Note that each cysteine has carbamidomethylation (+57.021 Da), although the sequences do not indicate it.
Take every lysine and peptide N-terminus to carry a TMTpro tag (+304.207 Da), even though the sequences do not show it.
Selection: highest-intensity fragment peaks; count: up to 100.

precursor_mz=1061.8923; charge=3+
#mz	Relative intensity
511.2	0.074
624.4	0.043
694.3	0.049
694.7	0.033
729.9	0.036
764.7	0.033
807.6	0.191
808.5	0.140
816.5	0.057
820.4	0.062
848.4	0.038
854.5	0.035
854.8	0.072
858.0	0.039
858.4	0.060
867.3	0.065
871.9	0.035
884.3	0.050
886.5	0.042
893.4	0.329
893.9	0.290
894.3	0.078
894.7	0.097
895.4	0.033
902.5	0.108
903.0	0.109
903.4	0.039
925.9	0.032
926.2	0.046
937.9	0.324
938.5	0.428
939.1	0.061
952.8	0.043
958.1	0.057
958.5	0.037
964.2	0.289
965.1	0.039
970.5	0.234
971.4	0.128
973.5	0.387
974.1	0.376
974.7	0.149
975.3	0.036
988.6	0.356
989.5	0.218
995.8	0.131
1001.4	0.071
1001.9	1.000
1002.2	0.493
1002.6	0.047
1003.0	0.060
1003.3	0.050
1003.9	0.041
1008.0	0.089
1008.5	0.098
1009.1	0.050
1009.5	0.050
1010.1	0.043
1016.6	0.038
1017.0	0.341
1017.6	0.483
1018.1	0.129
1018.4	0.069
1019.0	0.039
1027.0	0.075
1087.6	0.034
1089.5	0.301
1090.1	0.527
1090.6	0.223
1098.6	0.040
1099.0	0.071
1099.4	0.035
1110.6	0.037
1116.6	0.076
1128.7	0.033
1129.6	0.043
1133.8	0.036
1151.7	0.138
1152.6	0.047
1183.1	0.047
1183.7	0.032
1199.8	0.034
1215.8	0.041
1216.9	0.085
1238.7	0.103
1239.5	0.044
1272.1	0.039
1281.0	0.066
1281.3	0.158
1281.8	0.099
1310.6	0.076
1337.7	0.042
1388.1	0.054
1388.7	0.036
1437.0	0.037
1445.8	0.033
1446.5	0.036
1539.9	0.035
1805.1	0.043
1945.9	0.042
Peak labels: 511.2 [y4+]; 624.4 [y5+ +I]; 820.4 [y7+ +PV]; 988.6 [y9+ +PA]; 1151.7 [y10+ +Y]; 1238.7 [y11+ +S]; 1017.6 [b7+]; 1116.6 [b8+ +V]; 1215.8 [b9+ +V]; 1445.8 [b11+ +TE]; 903.0 [b15++]; 937.9 [b16++ +A]; 973.5 [b17++ +A]; 1017.0 [b18++ +S]; 1281.0 [b23++]; 970.5 [y9-H2O+]; 893.4 [b15-H2O++]; 1008.0 [b18-H2O++]; 1089.5 [b19-H2O++]; 971.4 [y9-H2O+ isotope]; 989.5 [y9+ isotope]; 1152.6 [y10+ isotope]; 1239.5 [y11+ isotope]
What it could be:
- VVDITGQVVTEDATAAASYPAPVITDIY (high)
Molecular formula: C137[13C]7H228N30[15N]2O48 | Calculated mass: 3182.6559 Da | Precursor mass error: -0.3 ppm | Share of listed intensity explained: 34% | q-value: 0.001 | Taxon: Streptomyces formicae | Observed mass: 3182.655 Da | Cleavage: one end was not made by the enzyme

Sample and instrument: The sample comes from Streptomyces formicae. Recorded for this sample: material: whole-cell biomass; medium: SFM agar; time: 5 days growth. The protease here was trypsin. Peptides were fragmented with CID and the spectra were recorded on Orbitrap Eclipse. Low-resolution MS/MS; allow 0.5 m/z on fragment masses.